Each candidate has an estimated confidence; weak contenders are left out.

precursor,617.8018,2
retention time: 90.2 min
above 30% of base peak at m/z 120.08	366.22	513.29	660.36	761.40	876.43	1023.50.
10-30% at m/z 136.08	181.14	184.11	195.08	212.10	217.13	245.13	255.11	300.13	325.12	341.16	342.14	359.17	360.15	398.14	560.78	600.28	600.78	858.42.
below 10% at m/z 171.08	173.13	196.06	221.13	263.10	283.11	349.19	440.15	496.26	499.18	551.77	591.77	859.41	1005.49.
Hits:
* NPFDTFFGQR[Label:13C(6)], probability 99%
Modifications: a heavy SILAC label on R10; Calculated mass: 1233.5874 Da; Precursor error: +1.3 ppm; Backbone bonds with an ion: 8 of 9; Order taken from the database: G8-Q9
Peak labels:
120.08  Imm-F
181.14  y1
184.11  a2
195.08  b2-NH3
212.10  b2
217.13  internal PF-CO
245.13  internal PF
263.10  internal FD
341.16  b3-H2O
342.14  b3-NH3
349.19  y3-NH3
359.17  b3
360.15  internal PFD
366.22  y3
496.26  y4-NH3
513.29  y4
551.77  y9-H2O²⁺
560.78  y9²⁺
660.36  y5
761.40  y6
858.42  y7-H2O
859.41  y7-NH3
876.43  y7
1005.49  y8-H2O
1023.50  y8

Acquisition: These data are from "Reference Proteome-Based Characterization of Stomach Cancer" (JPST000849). Sample: Homo sapiens. Sample details: strain: SNU-1; material: cells; health: stomach cancer; fraction: fraction 7. Cleavage enzyme: trypsin. Instrument = Q Exactive; fragmentation = HCD.